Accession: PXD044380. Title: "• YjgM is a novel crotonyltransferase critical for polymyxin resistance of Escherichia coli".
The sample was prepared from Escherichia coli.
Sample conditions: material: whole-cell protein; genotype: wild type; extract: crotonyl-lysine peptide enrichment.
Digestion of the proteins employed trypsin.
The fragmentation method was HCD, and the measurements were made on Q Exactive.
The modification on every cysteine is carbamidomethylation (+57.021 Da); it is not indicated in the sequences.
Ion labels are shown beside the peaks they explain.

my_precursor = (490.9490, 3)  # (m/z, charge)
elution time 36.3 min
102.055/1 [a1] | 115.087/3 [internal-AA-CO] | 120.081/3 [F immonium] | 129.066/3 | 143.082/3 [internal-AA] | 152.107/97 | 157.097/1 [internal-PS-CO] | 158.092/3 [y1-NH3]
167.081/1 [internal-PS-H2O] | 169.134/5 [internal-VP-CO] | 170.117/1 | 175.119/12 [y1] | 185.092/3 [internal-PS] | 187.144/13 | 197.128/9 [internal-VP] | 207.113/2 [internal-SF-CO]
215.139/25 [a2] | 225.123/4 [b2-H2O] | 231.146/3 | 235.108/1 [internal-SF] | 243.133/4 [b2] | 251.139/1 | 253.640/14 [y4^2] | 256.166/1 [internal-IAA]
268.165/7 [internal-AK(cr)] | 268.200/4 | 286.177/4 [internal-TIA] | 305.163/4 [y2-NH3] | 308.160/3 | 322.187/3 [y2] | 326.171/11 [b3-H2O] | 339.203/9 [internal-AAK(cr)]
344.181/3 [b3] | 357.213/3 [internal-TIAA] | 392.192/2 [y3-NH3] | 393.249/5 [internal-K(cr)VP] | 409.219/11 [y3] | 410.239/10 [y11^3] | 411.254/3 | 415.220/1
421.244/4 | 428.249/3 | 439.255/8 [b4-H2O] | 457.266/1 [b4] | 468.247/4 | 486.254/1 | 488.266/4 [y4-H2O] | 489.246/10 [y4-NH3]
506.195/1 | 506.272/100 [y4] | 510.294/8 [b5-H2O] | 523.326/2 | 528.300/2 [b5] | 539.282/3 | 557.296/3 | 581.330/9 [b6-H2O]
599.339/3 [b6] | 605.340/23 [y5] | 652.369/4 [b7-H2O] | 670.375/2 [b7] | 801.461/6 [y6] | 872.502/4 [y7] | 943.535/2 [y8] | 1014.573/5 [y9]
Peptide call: EITIAAAK(cr)VPSFR
Probability correct: 0.99
Modified residues: crotonylation on K8; Formula: C68H111N17O19; Calculated monoisotopic mass: 1469.8242 Da; Precursor error: +0.6 ppm; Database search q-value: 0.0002; Protein: DNA-binding protein HU-beta (hupB, P0ACF6); Location: 68-80; Precursor neutral mass: 1469.825 Da; Order not fixed by the main ion series: E1-I2